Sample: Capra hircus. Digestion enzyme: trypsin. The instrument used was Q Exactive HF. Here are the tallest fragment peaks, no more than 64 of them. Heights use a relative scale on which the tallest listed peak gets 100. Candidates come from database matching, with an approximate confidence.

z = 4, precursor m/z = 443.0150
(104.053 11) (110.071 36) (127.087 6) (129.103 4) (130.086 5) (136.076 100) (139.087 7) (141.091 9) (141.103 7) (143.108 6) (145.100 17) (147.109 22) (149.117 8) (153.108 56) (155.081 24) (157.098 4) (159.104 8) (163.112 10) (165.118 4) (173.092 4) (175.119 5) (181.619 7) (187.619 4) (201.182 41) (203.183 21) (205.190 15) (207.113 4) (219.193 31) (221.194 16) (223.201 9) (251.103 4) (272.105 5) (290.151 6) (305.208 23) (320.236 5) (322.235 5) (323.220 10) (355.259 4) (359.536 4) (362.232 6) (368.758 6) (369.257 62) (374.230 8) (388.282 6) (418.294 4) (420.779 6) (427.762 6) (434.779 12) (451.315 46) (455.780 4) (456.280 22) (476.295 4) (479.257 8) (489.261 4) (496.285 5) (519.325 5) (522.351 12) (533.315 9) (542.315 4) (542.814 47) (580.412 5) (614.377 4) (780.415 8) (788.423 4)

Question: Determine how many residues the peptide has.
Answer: A total of 7 residues.

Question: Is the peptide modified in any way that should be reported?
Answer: Yes. Reportable: an iTRAQ 8-plex tag on the N-terminus, an iTRAQ 8-plex tag on K1 and an iTRAQ 8-plex tag on K7.

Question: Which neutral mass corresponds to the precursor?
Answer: Evaluating 4 × (m/z − 1.00728) gives 1768.031 Da.

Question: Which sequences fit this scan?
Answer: (+304.21)-K(+304.21)MTDYAK(+304.21) - near certain

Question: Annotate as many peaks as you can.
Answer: 136.076 [immonium Y], 369.257 [b1^2+], 542.814 [b4^2+], 451.315 [y1], 305.208 [cleaved tag], 434.779 [b2^2+], 522.351 [y2], 104.053 [immonium M], 476.295 [b3-18^2+]

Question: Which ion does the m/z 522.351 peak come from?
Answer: That's y2 at m/z 522.351, in other words the last 2 residues (AK), charge 1+.

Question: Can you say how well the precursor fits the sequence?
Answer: Expected m/z 443.0153; deviation -0.7 ppm.

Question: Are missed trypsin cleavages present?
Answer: 1, on the C-terminal side of K1.